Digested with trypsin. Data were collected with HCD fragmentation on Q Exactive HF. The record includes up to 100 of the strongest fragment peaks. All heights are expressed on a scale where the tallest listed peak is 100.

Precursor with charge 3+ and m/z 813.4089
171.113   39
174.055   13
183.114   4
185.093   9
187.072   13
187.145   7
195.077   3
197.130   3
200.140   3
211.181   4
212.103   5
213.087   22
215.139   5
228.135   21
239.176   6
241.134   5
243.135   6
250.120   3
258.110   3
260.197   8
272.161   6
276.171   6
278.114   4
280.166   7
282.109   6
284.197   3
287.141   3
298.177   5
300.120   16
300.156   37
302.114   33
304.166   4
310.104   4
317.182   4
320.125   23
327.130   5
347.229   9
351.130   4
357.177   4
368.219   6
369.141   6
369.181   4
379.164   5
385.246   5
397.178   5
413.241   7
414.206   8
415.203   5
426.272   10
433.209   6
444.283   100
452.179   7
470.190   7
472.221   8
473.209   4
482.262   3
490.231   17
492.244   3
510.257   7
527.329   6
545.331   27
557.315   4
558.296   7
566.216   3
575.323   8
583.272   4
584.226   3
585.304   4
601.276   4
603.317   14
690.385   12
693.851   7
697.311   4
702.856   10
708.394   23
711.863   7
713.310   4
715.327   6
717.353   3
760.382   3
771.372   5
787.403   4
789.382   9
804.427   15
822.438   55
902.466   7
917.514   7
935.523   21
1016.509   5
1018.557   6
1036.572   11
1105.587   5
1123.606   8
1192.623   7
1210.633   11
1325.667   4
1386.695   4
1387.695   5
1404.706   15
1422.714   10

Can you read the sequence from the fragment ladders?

The precursor appears at m/z 813.4089 with charge 3+; its neutral mass is 2437.205 Da.

Reading the y ions from the C-terminus, with water plus a proton (19.018) as the start:
y2 260.197: +241.179 = a gap consistent with K + L/I
y3 347.229: +87.032 = S
y4 444.283: +97.054 = P
y5 545.331: +101.048 = T
y6 708.394: +163.063 = Y
y7 822.438: +114.044 = N
y8 935.523: +113.085 = L/I
y9 1036.572: +101.049 = T
y10 1123.606: +87.034 = S
y11 1210.633: +87.027 = S
y12 1325.667: +115.034 = D
y13 1422.714: +97.047 = P
Last y -> MH+ (whole peptide): 1015.50 = a stretch that the mass alone does not identify

b ladder from the N-terminus, baseline proton = 1.007:
b2 171.113: +170.106 = a gap consistent with A + V, or G + L/I
b3 300.156: +129.043 = E
b4 490.231: +190.075 = W(+3.99)
b5 603.317: +113.086 = L/I
b ion 789.382: +186.065 = a gap consistent with W, or A + D, or E + G
b ion 902.466: +113.084 = L/I
b ion 1016.509: +114.043 = N

Reading, N- to C-terminus: [gap 170.106]EW(+3.99)L[gap 186.065]LNPDSSTLNYTPS[gap 241.179] (unresolved stretches are given as masses). Any L could be I.

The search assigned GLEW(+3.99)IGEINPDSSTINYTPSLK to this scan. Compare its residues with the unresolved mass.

- GL: calculated 170.106, observed 170.106
- GE: calculated 186.064, observed 186.065
- LK: calculated 241.179, observed 241.179
Whole peptide: calculated 2437.201 Da, measured 2437.205.

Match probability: 90%
Interpreted peaks: 171.11 (b2) | 185.09 (int. PS) | 187.07 (int. GE) | 187.15 (int. TI-CO) | 197.13 (int. TI-H2O) | 200.14 (int. IN-CO) | 212.10 (int. NP) | 213.09 (int. PD) | 215.14 (int. TI) | 228.14 (int. IN) | 243.14 (int. LE) | 250.12 (int. NY-CO) | 260.20 (y2) | 272.16 (a3) | 276.17 (int. W(+3.99)I-CO) | 278.11 (int. NY) | 280.17 (int. PSL-H2O) | 282.11 (int. PDS-H2O) | 298.18 (int. PSL) | 300.12 (int. PDS) | 300.16 (b3) | 302.11 (int. EW(+3.99)-H2O) | 304.17 (int. W(+3.99)I) | 320.13 (int. EW(+3.99)) | 327.13 (int. NPD) | 347.23 (y3) | 357.18 (int. EIN) | 379.16 (int. NYT) | 413.24 (int. IGEI) | 426.27 (y4-H2O) | 433.21 (int. LEW(+3.99)) | 444.28 (y4) | 472.22 (b4-H2O) | 490.23 (b4) | 492.24 (int. TINY) | 545.33 (y5) | 575.32 (a5) | 585.30 (b5-H2O) | 603.32 (b5) | 690.39 (y6-H2O) | 702.86 (y13-H2O^2+) | 708.39 (y6) | 711.86 (y13^2+) | 771.37 (b7-H2O) | 789.38 (b7) | 804.43 (y7-H2O) | 822.44 (y7) | 902.47 (b8) | 917.51 (y8-H2O) | 935.52 (y8) | 1016.51 (b9) | 1018.56 (y9-H2O) | 1036.57 (y9) | 1105.59 (y10-H2O) | 1123.61 (y10) | 1192.62 (y11-H2O) | 1210.63 (y11) | 1325.67 (y12) | 1404.71 (y13-H2O) | 1422.71 (y13)